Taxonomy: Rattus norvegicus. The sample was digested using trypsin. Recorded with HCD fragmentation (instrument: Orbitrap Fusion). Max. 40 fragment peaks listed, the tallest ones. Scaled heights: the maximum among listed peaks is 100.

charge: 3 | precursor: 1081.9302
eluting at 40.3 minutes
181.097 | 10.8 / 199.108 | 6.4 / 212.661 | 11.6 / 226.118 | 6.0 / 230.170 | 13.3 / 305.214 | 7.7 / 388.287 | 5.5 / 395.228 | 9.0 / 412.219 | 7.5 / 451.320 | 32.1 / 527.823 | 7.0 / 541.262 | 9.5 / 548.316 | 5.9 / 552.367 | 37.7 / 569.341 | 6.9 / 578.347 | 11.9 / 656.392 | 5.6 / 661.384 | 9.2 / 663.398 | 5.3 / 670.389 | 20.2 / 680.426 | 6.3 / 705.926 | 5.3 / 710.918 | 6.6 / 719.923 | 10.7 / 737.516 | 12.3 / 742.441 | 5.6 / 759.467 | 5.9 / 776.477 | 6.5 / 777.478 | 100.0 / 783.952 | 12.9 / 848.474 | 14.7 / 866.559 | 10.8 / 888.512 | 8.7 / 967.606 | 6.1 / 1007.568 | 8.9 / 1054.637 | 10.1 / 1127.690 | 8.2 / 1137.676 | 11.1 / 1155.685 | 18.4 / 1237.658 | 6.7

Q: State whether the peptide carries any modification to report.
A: Yes, it carries a TMTpro tag on the N-terminus, a TMTpro tag on K1 and a TMTpro tag on K21.

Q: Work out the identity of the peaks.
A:
y1 451.320
y2 552.367
y3 680.426
y4 777.478
y6 1007.568
y8 1237.658
b1 737.516
b2 866.559
b3 967.606
b4 1054.637
b4 2+ 527.823
b5 1155.685
b5 2+ 578.347
b7 2+ 670.389
b8 2+ 719.923
b9 2+ 783.952
b10 2+ 848.474
y3-NH3 663.398
y4-H2O 759.467
y5-H2O 888.512
b5-H2O 1137.676
b5-H2O 2+ 569.341
b7-H2O 2+ 661.384
b8-H2O 2+ 710.918
a5 1127.690
internal TP-H2O 181.097
internal TP 199.108
internal PQ 226.118
internal PSVQ 412.219
internal PSVQE 541.262
cleaved tag 305.214

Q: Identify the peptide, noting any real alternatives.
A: [+304.2071]-K[+304.2071]ETSTPSVQEPTLTETEPQTK[+304.2071]
Reliability: 99%